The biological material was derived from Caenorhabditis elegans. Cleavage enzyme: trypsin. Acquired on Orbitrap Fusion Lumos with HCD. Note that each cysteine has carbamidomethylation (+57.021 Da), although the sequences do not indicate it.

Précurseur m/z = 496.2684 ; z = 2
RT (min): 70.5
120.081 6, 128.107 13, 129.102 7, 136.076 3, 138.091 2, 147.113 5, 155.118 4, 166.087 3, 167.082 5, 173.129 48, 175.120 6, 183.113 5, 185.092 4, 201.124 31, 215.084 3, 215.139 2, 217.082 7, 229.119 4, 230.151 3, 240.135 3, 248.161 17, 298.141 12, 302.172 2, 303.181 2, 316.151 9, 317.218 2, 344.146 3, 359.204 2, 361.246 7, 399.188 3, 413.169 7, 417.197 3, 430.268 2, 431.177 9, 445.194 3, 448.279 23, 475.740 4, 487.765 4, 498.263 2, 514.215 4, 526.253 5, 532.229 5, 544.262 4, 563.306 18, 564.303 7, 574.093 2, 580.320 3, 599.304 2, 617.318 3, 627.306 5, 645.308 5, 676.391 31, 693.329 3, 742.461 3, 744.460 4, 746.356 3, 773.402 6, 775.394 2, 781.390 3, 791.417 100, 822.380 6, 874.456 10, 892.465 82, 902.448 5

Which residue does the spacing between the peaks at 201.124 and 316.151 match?
A gap of 115.027 fits aspartate (D), residue mass 115.027.

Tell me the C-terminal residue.
The residue is lysine (K).

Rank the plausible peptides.
VTDIDSLTK, 99%

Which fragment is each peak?
y1-H2O (129.102); y1 (147.113); a2 (173.129); b2-H2O (183.113); b2 (201.124); internal-LT (215.139); internal-TD (217.082); internal-DI (229.119); y2-H2O (230.151); y2 (248.161); b3-H2O (298.141); internal-SLT (302.172); b3 (316.151); internal-DID (344.146); y3 (361.246); internal-DSLT (417.197); y4-H2O (430.268); internal-DIDS (431.177); internal-TDID (445.194); y4 (448.279); b5-H2O (526.253); b5 (544.262); y5 (563.306); y6 (676.391); y7-H2O (773.402); y7 (791.417); y8-H2O (874.456); y8 (892.465)